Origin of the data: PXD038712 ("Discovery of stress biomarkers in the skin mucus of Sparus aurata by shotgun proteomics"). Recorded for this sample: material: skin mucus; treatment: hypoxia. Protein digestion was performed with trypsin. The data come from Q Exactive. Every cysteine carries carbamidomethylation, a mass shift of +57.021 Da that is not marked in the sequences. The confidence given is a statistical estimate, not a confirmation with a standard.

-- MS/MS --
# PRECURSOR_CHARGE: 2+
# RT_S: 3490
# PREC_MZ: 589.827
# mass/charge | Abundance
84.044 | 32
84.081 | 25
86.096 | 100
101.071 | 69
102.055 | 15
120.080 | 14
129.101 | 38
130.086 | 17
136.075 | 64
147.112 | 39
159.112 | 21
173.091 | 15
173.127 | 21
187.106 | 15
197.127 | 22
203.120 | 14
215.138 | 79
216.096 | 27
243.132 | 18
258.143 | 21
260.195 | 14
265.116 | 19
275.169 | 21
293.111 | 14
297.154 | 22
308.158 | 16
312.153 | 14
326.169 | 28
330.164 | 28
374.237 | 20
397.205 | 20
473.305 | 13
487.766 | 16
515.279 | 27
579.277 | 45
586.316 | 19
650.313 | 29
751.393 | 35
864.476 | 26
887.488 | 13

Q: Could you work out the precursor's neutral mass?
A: Mass (neutral) 1177.639 Da, computed as (m/z − 1.00728) × 2.

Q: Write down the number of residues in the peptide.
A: Peptide length = 10 residues.

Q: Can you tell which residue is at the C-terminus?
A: That is lysine (K).

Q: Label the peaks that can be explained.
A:
- y1+, 147.112
- y2+, 275.169
- y3+, 374.237
- y4+, 473.305
- y6+, 751.393
- y7+, 864.476
- b2+, 187.106
- y1-H2O+, 129.101
- y1-NH3+, 130.086
- y2-NH3+, 258.143
- y8-H2O++, 487.766
- b3-H2O+, 297.154
- a2+, 159.112
- imm. Q-NH3, 84.044
- imm. K-NH3, 84.081
- imm. L/I, 86.096
- imm. Q, 101.071
- imm. Y, 136.075

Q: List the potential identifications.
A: VSQLYDVVQK
Confidence in the match: high